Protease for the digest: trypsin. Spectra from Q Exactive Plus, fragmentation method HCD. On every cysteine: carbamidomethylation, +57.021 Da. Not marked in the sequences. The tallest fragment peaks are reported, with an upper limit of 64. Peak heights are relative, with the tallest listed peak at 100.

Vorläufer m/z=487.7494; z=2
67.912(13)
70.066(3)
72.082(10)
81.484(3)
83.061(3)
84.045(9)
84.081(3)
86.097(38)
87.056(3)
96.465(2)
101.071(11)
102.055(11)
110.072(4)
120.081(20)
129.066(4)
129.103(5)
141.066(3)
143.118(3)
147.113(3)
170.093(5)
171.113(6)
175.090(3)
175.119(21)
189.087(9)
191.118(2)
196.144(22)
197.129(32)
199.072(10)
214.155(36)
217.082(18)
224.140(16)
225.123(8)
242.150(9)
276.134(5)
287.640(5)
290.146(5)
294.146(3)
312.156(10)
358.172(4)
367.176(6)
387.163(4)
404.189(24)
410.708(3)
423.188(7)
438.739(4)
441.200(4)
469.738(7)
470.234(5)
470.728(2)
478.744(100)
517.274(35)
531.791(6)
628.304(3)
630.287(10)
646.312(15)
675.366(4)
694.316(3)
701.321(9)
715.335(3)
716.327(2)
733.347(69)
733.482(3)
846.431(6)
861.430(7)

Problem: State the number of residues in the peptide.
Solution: The peptide has 8 residues.

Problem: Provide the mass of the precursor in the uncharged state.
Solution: Applying (m/z − 1.00728) × 2 yields 973.484 Da.

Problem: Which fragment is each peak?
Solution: 175.119 [y1 +R], 290.146 [y2 +D], 404.189 [y3 +N], 517.274 [y4 +L], 646.312 [y5 +E], 733.347 [y6 +S], 367.176 [y6 2+], 846.431 [y7 +L], 242.150 [b2 +QL], 387.163 [y3-NH3], 628.304 [y5-H2O], 715.335 [y6-H2O], 716.327 [y6-NH3], 358.172 [y6-H2O 2+], 224.140 [b2-H2O], 225.123 [b2-NH3], 312.156 [b3-NH3], 441.200 [b4-NH3], 101.071 [a1], 214.155 [a2], 478.744 [p-H2O 2+], 189.087 [internal SE-CO], 199.072 [internal SE-H2O], 217.082 [internal SE], 84.045 [Imm-E-H2O], 86.097 [Imm-L/I], 87.056 [Imm-N], 102.055 [Imm-E]

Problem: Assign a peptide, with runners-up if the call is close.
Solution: QLSELNDR
Confidence: 0.99
Could also be: none found